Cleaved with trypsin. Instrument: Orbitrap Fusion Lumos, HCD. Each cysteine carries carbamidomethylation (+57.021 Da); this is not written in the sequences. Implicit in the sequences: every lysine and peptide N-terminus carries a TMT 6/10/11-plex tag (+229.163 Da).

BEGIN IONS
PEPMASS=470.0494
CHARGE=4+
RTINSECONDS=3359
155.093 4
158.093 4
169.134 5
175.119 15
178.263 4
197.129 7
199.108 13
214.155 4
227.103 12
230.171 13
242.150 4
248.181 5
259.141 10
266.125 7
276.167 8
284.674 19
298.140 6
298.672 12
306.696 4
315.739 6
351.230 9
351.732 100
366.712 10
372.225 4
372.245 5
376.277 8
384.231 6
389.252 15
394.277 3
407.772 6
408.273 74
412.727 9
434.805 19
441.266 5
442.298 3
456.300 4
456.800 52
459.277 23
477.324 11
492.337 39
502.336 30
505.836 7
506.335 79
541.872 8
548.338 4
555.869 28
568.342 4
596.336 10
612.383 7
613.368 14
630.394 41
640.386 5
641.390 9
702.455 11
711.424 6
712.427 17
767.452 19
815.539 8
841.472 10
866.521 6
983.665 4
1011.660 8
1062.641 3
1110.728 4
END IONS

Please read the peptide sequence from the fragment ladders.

Neutral mass 1876.168 Da (precursor m/z 470.0494, 4+).

y ladder from the C-terminus, baseline water + proton = 19.018:
y1 175.119: +156.101 = R
y2 276.167: +101.048 = T
y3 389.252: +113.085 = L/I
y4 502.336: +113.084 = L/I
y5 630.394: +128.058 = Q
y6 767.452: +137.058 = H
y7 866.521: +99.069 = V
y9 1062.641: +196.120 = a gap that fits P + V (order open)
Last y ion to MH+: 814.53 = a gap of unknown composition

b series, N-terminal residue first, counted from a proton (1.007):
b2 702.455: +701.448 = a gap that fits D + K(+229.16), after taking off the terminal +229.16 (order open)
b3 815.539: +113.084 = L/I
b5 1011.660: +196.121 = a gap that fits P + V (order open)
b6 1110.728: +99.068 = V

That gives (701.448 Da)L(196.121 Da)VHQLLTR; these steps do not settle the rest. Any L could be I.

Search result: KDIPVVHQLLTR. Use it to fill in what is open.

701.448: [TMT6plex]-K[TMT6plex]D, 701.448 by calculation
196.121: PV, 196.121 by calculation
The whole peptide comes to 1876.166 Da, against 1876.168 measured.

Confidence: secure
Fragment annotation:
351.732 b2++
506.335 b5++
408.273 b3++
456.800 b4++
630.394 y5
502.336 y4
555.869 b6++
767.452 y6
175.119 y1
389.252 y3
613.368 y5-NH3
230.171 whole tag
702.455 b2
259.141 y2-NH3
815.539 b3
1011.660 b5
276.167 y2
612.383 y5-H2O
197.129 internal PV
266.125 internal HQ
384.231 y6++
866.521 y7
169.134 internal PV-CO
1110.728 b6
158.093 y1-NH3
242.150 internal QL
214.155 internal QL-CO
306.696 y5-H2O++
372.225 y3-NH3
983.665 a5
1062.641 y9